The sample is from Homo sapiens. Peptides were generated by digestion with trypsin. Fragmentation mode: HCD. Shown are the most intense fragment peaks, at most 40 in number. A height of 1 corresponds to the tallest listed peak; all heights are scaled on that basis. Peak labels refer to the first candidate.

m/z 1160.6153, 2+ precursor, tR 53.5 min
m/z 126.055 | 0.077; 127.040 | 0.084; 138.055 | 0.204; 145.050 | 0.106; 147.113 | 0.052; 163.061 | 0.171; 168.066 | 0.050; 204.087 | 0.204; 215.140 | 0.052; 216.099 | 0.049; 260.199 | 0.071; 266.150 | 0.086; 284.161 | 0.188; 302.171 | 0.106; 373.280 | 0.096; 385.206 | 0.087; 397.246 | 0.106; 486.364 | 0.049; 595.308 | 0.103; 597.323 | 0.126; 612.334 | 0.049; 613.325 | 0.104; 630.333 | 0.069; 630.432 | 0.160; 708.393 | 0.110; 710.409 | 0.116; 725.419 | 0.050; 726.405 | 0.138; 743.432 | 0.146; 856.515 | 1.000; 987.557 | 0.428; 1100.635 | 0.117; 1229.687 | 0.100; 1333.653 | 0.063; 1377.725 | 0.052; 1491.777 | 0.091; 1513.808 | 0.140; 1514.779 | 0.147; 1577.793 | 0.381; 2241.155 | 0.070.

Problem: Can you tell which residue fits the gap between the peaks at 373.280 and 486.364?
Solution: The interval measures 113.084 and matches leucine or isoleucine (L/I), residue mass 113.084.

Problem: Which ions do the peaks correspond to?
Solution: 147.11 [y1 +K] | 260.20 [y2 +I] | 373.28 [y3 +L] | 486.36 [y4 +L] | 856.52 [y8] | 987.56 [y9 +M] | 1100.64 [y10 +I] | 1229.69 [y11 +E] | 1577.79 [y14 +SNM[Oxidation]] | 215.14 [b2 +LT] | 302.17 [b3 +S] | 743.43 [b7] | 1333.65 [b12] | 284.16 [b3-H2O] | 397.25 [b4-H2O] | 612.33 [b6-H2O] | 613.33 [b6-NH3] | 725.42 [b7-H2O] | 726.41 [b7-NH3] | 216.10 [internal-TN] | 597.32 [internal-PEGSLL]

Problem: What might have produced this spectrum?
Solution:
#1 LTSLTNISNM[Oxidation]EIMPEGSLLIK: 99%

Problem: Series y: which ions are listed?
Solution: y1, y2, y3, y4, y8, y9, y10, y11 and y14.

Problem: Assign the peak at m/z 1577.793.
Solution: The identity of the m/z 1577.793 peak is y14: the last 14 residues (SNMEIMPEGSLLIK), charge 1+.

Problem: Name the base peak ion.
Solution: The peak at m/z 856.515 is y8: the last 8 residues (PEGSLLIK), charge 1+.